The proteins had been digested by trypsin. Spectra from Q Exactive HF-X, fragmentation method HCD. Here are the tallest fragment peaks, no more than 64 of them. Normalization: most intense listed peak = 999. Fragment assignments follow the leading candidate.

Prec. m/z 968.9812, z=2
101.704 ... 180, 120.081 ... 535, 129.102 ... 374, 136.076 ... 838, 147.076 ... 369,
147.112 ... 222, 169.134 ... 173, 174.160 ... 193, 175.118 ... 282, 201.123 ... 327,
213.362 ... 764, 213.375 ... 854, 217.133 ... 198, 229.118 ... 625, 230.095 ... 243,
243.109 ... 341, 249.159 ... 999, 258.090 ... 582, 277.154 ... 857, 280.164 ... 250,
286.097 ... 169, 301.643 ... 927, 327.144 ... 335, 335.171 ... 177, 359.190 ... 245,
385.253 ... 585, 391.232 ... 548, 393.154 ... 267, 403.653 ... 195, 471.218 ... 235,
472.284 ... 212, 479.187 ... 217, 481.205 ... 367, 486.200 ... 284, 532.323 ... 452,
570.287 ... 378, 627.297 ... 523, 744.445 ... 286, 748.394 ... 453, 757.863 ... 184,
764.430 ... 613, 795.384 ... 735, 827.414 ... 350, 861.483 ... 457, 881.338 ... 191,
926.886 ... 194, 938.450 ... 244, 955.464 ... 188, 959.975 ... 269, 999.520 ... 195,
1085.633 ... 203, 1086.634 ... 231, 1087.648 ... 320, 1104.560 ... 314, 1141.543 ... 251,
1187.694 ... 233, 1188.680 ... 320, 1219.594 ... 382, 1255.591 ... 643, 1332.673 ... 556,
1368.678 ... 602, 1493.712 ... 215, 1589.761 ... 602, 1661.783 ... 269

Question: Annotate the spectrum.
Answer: 249.159 a_2; 277.154 b_2; 136.076 immonium Y; 795.384 y_13^2; 1589.761 y_13; 385.253 y_3; 1332.673 y_11; 120.081 immonium F; 861.483 y_7; 748.394 y_6; 532.323 y_4; 1219.594 y_10; 1104.560 y_9; 486.200 internal-PC(cam)LD; 175.118 y_1; 959.975 prec-H2O^2

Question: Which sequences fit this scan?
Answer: YIAPC(cam)LDNELSEFPLR
Confidence: high, 99%
Another precursor seems to contribute: DLAGNVINWQSLSYETK (2+), giving 147.112 y_1; 229.118 b_2; 471.218 b_5; 570.287 b_6; 627.297 y_5; 827.414 y_7; 955.464 y_8; 1141.543 y_9; 1255.591 y_10; 1368.678 y_11